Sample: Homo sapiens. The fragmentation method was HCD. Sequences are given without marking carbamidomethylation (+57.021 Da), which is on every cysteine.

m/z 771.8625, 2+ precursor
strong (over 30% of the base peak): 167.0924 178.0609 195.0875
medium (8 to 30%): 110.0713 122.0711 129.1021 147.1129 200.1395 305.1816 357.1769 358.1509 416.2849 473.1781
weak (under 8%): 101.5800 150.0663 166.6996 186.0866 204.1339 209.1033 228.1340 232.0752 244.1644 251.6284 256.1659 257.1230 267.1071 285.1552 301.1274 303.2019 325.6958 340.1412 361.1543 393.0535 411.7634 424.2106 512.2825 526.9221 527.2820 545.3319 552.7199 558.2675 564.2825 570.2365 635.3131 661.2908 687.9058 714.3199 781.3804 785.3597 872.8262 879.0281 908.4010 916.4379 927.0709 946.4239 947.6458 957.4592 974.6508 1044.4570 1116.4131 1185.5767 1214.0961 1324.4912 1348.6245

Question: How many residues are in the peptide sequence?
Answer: Residues: 14.

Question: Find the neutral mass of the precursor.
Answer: 1541.710 Da, the result of (m/z minus 1.00728) times 2.

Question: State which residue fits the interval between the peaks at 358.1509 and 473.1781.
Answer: The spacing comes out at 115.0272. That corresponds to aspartate (D), residue mass 115.0269.

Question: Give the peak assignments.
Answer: y(1) = 147.1129; y(2) = 204.1339; y(3) = 305.1816; y(5) = 564.2825; y(6) = 635.3131; y(9) = 957.4592; y(11) = 1185.5767; y(12) = 1348.6245; b(2) = 195.0875; b(3) = 358.1509; b(4) = 473.1781; b(8) = 908.4010; b(10)++ = 570.2365; y(1)-H2O = 129.1021; b(3)-H2O = 340.1412; b(12)-H2O++ = 661.2908; a(2) = 167.0924; internal NA = 186.0866; internal IN-CO = 200.1395; internal AH = 209.1033; internal IN = 228.1340; internal AC = 232.0752; internal HY = 301.1274; internal CVT = 361.1543; H immonium = 110.0713

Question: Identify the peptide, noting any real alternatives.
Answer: GHYDINAHACVTGK [very strong, 99%]

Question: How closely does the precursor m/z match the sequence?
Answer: Computed m/z 771.8595, giving +3.8 ppm error.

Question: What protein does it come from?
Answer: Glutamate dehydrogenase 2, mitochondrial (GLUD2, P49448), residues 245 to 258 (shared; other genes: 1).